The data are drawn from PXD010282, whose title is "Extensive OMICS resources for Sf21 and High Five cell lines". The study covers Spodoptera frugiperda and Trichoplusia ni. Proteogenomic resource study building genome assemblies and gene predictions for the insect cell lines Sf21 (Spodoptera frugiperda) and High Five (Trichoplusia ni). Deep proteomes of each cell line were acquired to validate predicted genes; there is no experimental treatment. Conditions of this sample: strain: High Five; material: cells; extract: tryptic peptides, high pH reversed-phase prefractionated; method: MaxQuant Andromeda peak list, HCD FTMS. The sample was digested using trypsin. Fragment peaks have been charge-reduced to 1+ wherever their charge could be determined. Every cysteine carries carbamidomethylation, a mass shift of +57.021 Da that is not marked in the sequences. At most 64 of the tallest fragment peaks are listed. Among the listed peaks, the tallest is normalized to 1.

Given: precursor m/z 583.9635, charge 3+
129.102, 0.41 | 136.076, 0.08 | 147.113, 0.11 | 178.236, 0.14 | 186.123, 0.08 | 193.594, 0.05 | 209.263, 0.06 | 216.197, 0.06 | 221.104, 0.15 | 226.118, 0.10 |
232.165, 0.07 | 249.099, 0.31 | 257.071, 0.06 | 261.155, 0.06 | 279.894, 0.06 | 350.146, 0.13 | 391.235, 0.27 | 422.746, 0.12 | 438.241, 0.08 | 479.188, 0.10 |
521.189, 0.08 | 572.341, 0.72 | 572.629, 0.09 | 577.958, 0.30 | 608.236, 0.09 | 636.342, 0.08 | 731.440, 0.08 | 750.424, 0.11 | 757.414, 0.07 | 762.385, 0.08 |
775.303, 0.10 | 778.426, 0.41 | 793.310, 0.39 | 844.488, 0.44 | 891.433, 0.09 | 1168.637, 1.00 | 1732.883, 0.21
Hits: {"[Gln->pyro-Glu]-QHTEEAGGLSGKPLTNK": "almost certain"}
Monoisotopic mass: 1748.8693 Da | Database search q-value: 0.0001 | Measured neutral mass: 1748.869 Da | Order not shown by the fragments: Q1-H2, A6-G8, S10-K12, P13-T15
Ions assigned: 147.113 [y1+ +K], 261.155 [y2+ +N], 572.341 [y5+ +PLT], 844.488 [y8+ +SGK], 422.746 [y8++], 636.342 [y13++], 249.099 [b2+ +[Gln->pyro-Glu]-QH], 350.146 [b3+ +T], 479.188 [b4+ +E], 608.236 [b5+ +E], 793.310 [b8+ +AGG], 129.102 [y1-H2O+], 775.303 [b8-H2O+], 221.104 [a2+], 577.958 [parent-H2O+++], 186.123 [GK internal]